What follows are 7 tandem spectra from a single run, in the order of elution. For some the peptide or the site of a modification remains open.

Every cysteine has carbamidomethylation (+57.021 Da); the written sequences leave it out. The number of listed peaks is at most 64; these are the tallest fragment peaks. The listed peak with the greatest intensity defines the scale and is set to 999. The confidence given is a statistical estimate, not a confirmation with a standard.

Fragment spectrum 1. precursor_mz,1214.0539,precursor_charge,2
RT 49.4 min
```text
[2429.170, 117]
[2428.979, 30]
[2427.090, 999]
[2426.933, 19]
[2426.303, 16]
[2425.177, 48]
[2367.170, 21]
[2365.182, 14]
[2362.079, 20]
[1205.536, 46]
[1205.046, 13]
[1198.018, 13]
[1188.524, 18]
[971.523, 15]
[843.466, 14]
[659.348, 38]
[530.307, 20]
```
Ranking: {"GFGFIEM(+15.99)NDDEGQQAIEALNGR": 0.60}
Ion assignments:
```text
[2429.170, 117] = ?
[2428.979, 30] = ?
[2427.090, 999] = prec
[2426.933, 19] = ?
[2426.303, 16] = ?
[2425.177, 48] = ?
[2367.170, 21] = ?
[2365.182, 14] = ?
[2362.079, 20] = ?
[1205.536, 46] = prec-NH3++
[1205.046, 13] = prec-H2O++
[1198.018, 13] = ?
[1188.524, 18] = ?
[971.523, 15] = y9
[843.466, 14] = y8
[659.348, 38] = y6
[530.307, 20] = y5
```

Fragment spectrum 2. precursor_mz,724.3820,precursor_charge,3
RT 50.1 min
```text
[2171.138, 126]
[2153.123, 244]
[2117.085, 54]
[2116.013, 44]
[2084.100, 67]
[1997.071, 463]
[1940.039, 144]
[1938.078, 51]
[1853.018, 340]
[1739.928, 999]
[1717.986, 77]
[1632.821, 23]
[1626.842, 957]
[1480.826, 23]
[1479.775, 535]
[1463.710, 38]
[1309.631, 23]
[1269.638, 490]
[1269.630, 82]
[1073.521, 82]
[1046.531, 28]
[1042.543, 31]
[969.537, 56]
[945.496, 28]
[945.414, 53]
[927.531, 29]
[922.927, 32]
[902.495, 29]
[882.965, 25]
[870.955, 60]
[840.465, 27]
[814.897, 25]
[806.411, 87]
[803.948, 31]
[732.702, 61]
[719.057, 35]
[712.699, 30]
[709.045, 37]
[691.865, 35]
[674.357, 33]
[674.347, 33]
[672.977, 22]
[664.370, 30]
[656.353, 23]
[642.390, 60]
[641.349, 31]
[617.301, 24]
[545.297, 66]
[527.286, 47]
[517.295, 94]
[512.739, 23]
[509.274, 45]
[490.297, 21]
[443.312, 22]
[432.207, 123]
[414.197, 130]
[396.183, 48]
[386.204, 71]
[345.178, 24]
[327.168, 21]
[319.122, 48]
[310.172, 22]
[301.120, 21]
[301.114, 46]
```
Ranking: {"SSGSLIFPIPVKEYDEVYK": 0.99}
Ion assignments:
```text
[2171.138, 126] = prec
[2153.123, 244] = ?
[2117.085, 54] = ?
[2116.013, 44] = ?
[2084.100, 67] = y18
[1997.071, 463] = y17
[1940.039, 144] = y16
[1938.078, 51] = ?
[1853.018, 340] = y15
[1739.928, 999] = y14
[1717.986, 77] = ?
[1632.821, 23] = ?
[1626.842, 957] = y13
[1480.826, 23] = ?
[1479.775, 535] = y12
[1463.710, 38] = ?
[1309.631, 23] = ?
[1269.638, 490] = y10
[1269.630, 82] = ?
[1073.521, 82] = y8
[1046.531, 28] = ?
[1042.543, 31] = y18++
[969.537, 56] = ?
[945.496, 28] = ?
[945.414, 53] = y7
[927.531, 29] = ?
[922.927, 32] = ?
[902.495, 29] = b9
[882.965, 25] = ?
[870.955, 60] = ?
[840.465, 27] = ?
[814.897, 25] = ?
[806.411, 87] = ?
[803.948, 31] = ?
[732.702, 61] = ?
[719.057, 35] = ?
[712.699, 30] = ?
[709.045, 37] = ?
[691.865, 35] = y11++
[674.357, 33] = ?
[674.347, 33] = b7-H2O
[672.977, 22] = ?
[664.370, 30] = ?
[656.353, 23] = ?
[642.390, 60] = ?
[641.349, 31] = ?
[617.301, 24] = ?
[545.297, 66] = b6
[527.286, 47] = b6-H2O
[517.295, 94] = a6
[512.739, 23] = ?
[509.274, 45] = ?
[490.297, 21] = ?
[443.312, 22] = ?
[432.207, 123] = b5
[414.197, 130] = b5-H2O
[396.183, 48] = ?
[386.204, 71] = ?
[345.178, 24] = int. SGSL
[327.168, 21] = ?
[319.122, 48] = b4
[310.172, 22] = y2
[301.120, 21] = ?
[301.114, 46] = b4-H2O
```

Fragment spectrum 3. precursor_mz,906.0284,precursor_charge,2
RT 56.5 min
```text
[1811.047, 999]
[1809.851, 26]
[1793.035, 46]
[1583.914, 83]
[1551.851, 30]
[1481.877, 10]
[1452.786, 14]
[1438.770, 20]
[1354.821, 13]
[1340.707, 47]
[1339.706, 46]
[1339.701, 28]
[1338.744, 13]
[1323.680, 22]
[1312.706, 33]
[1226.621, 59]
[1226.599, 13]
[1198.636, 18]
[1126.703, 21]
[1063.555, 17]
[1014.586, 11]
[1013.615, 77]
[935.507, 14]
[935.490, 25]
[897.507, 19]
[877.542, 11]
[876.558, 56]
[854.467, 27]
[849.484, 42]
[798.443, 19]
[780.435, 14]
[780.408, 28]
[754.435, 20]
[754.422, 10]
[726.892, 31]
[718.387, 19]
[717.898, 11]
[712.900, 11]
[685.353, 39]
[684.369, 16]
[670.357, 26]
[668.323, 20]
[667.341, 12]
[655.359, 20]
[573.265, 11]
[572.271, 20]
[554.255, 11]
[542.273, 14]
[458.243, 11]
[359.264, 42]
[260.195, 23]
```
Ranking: {"INTQDLIHGAYLIVIK": 0.99}
Ion assignments:
```text
[1811.047, 999] = prec
[1809.851, 26] = ?
[1793.035, 46] = ?
[1583.914, 83] = y14
[1551.851, 30] = b14
[1481.877, 10] = ?
[1452.786, 14] = b13
[1438.770, 20] = ?
[1354.821, 13] = y12
[1340.707, 47] = ?
[1339.706, 46] = ?
[1339.701, 28] = b12
[1338.744, 13] = ?
[1323.680, 22] = ?
[1312.706, 33] = ?
[1226.621, 59] = b11
[1226.599, 13] = ?
[1198.636, 18] = ?
[1126.703, 21] = y10
[1063.555, 17] = b10
[1014.586, 11] = ?
[1013.615, 77] = y9
[935.507, 14] = ?
[935.490, 25] = b8
[897.507, 19] = prec-NH3++
[877.542, 11] = ?
[876.558, 56] = y8
[854.467, 27] = ?
[849.484, 42] = y15++
[798.443, 19] = b7
[780.435, 14] = b7-H2O
[780.408, 28] = ?
[754.435, 20] = ?
[754.422, 10] = ?
[726.892, 31] = b13++
[718.387, 19] = b13-NH3++
[717.898, 11] = b13-H2O++
[712.900, 11] = ?
[685.353, 39] = b6
[684.369, 16] = ?
[670.357, 26] = b12++
[668.323, 20] = b6-NH3
[667.341, 12] = b6-H2O
[655.359, 20] = ?
[573.265, 11] = ?
[572.271, 20] = b5
[554.255, 11] = b5-H2O
[542.273, 14] = ?
[458.243, 11] = ?
[359.264, 42] = y3
[260.195, 23] = y2
```

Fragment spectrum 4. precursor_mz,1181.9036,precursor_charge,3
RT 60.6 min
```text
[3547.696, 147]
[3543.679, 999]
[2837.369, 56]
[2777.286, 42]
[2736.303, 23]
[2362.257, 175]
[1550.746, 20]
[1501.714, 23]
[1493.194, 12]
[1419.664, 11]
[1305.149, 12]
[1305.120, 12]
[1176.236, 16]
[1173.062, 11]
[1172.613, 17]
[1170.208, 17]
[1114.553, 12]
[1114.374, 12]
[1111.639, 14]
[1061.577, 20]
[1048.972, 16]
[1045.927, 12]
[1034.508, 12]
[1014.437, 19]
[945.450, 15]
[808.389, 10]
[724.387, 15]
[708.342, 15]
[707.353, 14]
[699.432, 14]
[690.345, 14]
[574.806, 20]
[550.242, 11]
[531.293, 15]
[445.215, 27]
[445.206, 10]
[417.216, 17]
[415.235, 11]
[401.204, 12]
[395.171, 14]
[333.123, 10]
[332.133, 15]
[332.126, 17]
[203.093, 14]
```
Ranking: {"AMEIVYTETELAHYMENAVEASPEHPVLVDR": 0.60}
Ion assignments:
```text
[3547.696, 147] = ?
[3543.679, 999] = prec
[2837.369, 56] = y25
[2777.286, 42] = ?
[2736.303, 23] = y24
[2362.257, 175] = ?
[1550.746, 20] = ?
[1501.714, 23] = ?
[1493.194, 12] = ?
[1419.664, 11] = ?
[1305.149, 12] = ?
[1305.120, 12] = ?
[1176.236, 16] = prec-NH3+++
[1173.062, 11] = ?
[1172.613, 17] = ?
[1170.208, 17] = ?
[1114.553, 12] = ?
[1114.374, 12] = ?
[1111.639, 14] = ?
[1061.577, 20] = y9
[1048.972, 16] = b18++
[1045.927, 12] = ?
[1034.508, 12] = ?
[1014.437, 19] = ?
[945.450, 15] = ?
[808.389, 10] = b7
[724.387, 15] = y13++
[708.342, 15] = ?
[707.353, 14] = b6
[699.432, 14] = ?
[690.345, 14] = ?
[574.806, 20] = y10++
[550.242, 11] = ?
[531.293, 15] = y9++
[445.215, 27] = b4
[445.206, 10] = ?
[417.216, 17] = a4
[415.235, 11] = ?
[401.204, 12] = ?
[395.171, 14] = ?
[333.123, 10] = ?
[332.133, 15] = ?
[332.126, 17] = b3
[203.093, 14] = ?
```

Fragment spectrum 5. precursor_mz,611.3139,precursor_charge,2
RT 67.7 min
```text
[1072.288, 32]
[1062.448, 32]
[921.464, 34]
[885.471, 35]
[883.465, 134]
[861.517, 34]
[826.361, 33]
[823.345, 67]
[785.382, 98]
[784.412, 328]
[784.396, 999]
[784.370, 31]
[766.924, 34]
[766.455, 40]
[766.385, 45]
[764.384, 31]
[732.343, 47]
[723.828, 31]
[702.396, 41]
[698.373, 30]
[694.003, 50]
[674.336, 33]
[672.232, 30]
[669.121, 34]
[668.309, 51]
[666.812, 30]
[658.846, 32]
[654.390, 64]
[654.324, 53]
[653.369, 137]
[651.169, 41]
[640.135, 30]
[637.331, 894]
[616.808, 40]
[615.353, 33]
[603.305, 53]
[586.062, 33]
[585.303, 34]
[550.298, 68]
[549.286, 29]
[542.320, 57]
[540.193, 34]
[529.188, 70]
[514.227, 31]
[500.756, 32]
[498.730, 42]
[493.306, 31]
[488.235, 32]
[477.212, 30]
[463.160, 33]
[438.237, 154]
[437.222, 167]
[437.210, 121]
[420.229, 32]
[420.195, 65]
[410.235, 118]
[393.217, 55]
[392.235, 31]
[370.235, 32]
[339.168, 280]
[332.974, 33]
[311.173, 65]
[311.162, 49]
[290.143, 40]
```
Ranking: {"(-17.03)-QNLVFSIFDR": 0.99}
Ion assignments:
```text
[1072.288, 32] = ?
[1062.448, 32] = ?
[921.464, 34] = ?
[885.471, 35] = ?
[883.465, 134] = y7
[861.517, 34] = ?
[826.361, 33] = ?
[823.345, 67] = ?
[785.382, 98] = ?
[784.412, 328] = ?
[784.396, 999] = y6
[784.370, 31] = ?
[766.924, 34] = ?
[766.455, 40] = ?
[766.385, 45] = y6-H2O
[764.384, 31] = ?
[732.343, 47] = ?
[723.828, 31] = ?
[702.396, 41] = ?
[698.373, 30] = ?
[694.003, 50] = ?
[674.336, 33] = ?
[672.232, 30] = ?
[669.121, 34] = ?
[668.309, 51] = ?
[666.812, 30] = ?
[658.846, 32] = ?
[654.390, 64] = ?
[654.324, 53] = b6-H2O
[653.369, 137] = ?
[651.169, 41] = ?
[640.135, 30] = ?
[637.331, 894] = y5
[616.808, 40] = ?
[615.353, 33] = ?
[603.305, 53] = ?
[586.062, 33] = ?
[585.303, 34] = b5
[550.298, 68] = y4
[549.286, 29] = ?
[542.320, 57] = ?
[540.193, 34] = ?
[529.188, 70] = ?
[514.227, 31] = ?
[500.756, 32] = ?
[498.730, 42] = ?
[493.306, 31] = ?
[488.235, 32] = ?
[477.212, 30] = ?
[463.160, 33] = ?
[438.237, 154] = b4
[437.222, 167] = ?
[437.210, 121] = y3
[420.229, 32] = b4-H2O
[420.195, 65] = ?
[410.235, 118] = ?
[393.217, 55] = ?
[392.235, 31] = ?
[370.235, 32] = ?
[339.168, 280] = b3
[332.974, 33] = ?
[311.173, 65] = a3
[311.162, 49] = ?
[290.143, 40] = y2
```

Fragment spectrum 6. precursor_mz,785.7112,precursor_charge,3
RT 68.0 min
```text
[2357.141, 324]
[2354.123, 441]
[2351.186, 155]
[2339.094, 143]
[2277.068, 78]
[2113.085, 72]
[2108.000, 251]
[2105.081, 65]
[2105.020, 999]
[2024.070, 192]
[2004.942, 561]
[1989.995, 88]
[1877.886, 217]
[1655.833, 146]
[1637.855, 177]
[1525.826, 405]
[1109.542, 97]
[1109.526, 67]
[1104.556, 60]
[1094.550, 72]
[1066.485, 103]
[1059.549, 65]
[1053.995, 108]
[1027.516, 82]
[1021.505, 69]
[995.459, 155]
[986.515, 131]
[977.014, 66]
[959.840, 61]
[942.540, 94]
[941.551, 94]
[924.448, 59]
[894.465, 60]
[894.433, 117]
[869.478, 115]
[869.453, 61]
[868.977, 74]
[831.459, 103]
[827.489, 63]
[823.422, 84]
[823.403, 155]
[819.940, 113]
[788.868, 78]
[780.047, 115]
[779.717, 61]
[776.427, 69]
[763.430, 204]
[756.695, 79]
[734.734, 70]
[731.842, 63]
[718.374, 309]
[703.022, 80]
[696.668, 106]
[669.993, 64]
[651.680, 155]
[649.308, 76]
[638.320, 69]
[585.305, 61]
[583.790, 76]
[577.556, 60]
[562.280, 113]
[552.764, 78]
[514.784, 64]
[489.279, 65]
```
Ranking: {"SYVQDNFHIAAGGTAWQGTFGK": 0.90}
Ion assignments:
```text
[2357.141, 324] = ?
[2354.123, 441] = ?
[2351.186, 155] = ?
[2339.094, 143] = ?
[2277.068, 78] = ?
[2113.085, 72] = ?
[2108.000, 251] = ?
[2105.081, 65] = ?
[2105.020, 999] = y20
[2024.070, 192] = ?
[2004.942, 561] = b19
[1989.995, 88] = ?
[1877.886, 217] = y18
[1655.833, 146] = ?
[1637.855, 177] = ?
[1525.826, 405] = ?
[1109.542, 97] = y11
[1109.526, 67] = ?
[1104.556, 60] = ?
[1094.550, 72] = ?
[1066.485, 103] = ?
[1059.549, 65] = ?
[1053.995, 108] = ?
[1027.516, 82] = ?
[1021.505, 69] = ?
[995.459, 155] = ?
[986.515, 131] = ?
[977.014, 66] = ?
[959.840, 61] = ?
[942.540, 94] = ?
[941.551, 94] = ?
[924.448, 59] = ?
[894.465, 60] = ?
[894.433, 117] = y8
[869.478, 115] = ?
[869.453, 61] = ?
[868.977, 74] = ?
[831.459, 103] = ?
[827.489, 63] = ?
[823.422, 84] = ?
[823.403, 155] = y7
[819.940, 113] = ?
[788.868, 78] = ?
[780.047, 115] = prec-NH3+++
[779.717, 61] = prec-H2O+++
[776.427, 69] = ?
[763.430, 204] = ?
[756.695, 79] = y21+++
[734.734, 70] = ?
[731.842, 63] = ?
[718.374, 309] = ?
[703.022, 80] = ?
[696.668, 106] = ?
[669.993, 64] = ?
[651.680, 155] = ?
[649.308, 76] = ?
[638.320, 69] = ?
[585.305, 61] = ?
[583.790, 76] = ?
[577.556, 60] = ?
[562.280, 113] = ?
[552.764, 78] = b9++
[514.784, 64] = ?
[489.279, 65] = ?
```

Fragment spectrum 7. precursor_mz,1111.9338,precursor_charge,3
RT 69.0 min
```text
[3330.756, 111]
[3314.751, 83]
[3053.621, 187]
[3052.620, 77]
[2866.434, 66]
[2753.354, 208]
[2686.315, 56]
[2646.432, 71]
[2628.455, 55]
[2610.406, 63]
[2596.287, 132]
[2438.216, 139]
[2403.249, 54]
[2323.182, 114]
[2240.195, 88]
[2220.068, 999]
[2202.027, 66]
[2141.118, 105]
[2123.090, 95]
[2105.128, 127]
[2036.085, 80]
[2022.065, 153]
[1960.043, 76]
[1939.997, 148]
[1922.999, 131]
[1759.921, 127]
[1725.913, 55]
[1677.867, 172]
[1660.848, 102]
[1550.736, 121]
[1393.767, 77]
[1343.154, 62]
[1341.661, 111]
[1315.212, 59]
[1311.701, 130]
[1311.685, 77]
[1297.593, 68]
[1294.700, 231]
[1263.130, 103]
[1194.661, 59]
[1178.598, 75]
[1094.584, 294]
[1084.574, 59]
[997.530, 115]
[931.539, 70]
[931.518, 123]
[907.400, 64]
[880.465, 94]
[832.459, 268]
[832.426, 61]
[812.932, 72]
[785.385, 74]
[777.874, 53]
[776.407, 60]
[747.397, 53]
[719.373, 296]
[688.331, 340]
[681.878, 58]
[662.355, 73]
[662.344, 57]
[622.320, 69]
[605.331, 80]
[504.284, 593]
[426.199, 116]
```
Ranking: {"VYPAEQPVISNIEIATNTVTVYVIGGTPPYK": 0.99}
Ion assignments:
```text
[3330.756, 111] = ?
[3314.751, 83] = ?
[3053.621, 187] = y29-H2O
[3052.620, 77] = ?
[2866.434, 66] = ?
[2753.354, 208] = ?
[2686.315, 56] = ?
[2646.432, 71] = y25
[2628.455, 55] = y25-H2O
[2610.406, 63] = ?
[2596.287, 132] = ?
[2438.216, 139] = ?
[2403.249, 54] = b22
[2323.182, 114] = ?
[2240.195, 88] = b21
[2220.068, 999] = ?
[2202.027, 66] = ?
[2141.118, 105] = b20
[2123.090, 95] = b20-H2O
[2105.128, 127] = ?
[2036.085, 80] = ?
[2022.065, 153] = b19-H2O
[1960.043, 76] = ?
[1939.997, 148] = ?
[1922.999, 131] = b18-H2O
[1759.921, 127] = ?
[1725.913, 55] = b16
[1677.867, 172] = ?
[1660.848, 102] = ?
[1550.736, 121] = ?
[1393.767, 77] = y13
[1343.154, 62] = ?
[1341.661, 111] = ?
[1315.212, 59] = y25-NH3++
[1311.701, 130] = b12
[1311.685, 77] = ?
[1297.593, 68] = ?
[1294.700, 231] = y12
[1263.130, 103] = ?
[1194.661, 59] = ?
[1178.598, 75] = ?
[1094.584, 294] = y10
[1084.574, 59] = b10
[997.530, 115] = b9
[931.539, 70] = ?
[931.518, 123] = y9
[907.400, 64] = ?
[880.465, 94] = ?
[832.459, 268] = y8
[832.426, 61] = ?
[812.932, 72] = ?
[785.385, 74] = b7
[777.874, 53] = ?
[776.407, 60] = ?
[747.397, 53] = ?
[719.373, 296] = y7
[688.331, 340] = b6
[681.878, 58] = ?
[662.355, 73] = y6
[662.344, 57] = ?
[622.320, 69] = int. PAEQPV
[605.331, 80] = y5
[504.284, 593] = y4
[426.199, 116] = int. PAEQ
```

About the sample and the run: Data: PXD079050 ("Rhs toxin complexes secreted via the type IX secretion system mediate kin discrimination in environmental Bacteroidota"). The material is from Chryseobacterium nematophagum. The sample: material: culture supernatant (secreted proteins); genotype: wild type; time: overnight culture; extract: TCA precipitation. The protease here was trypsin. The mass spectrometer used for acquisition was timsTOF HT.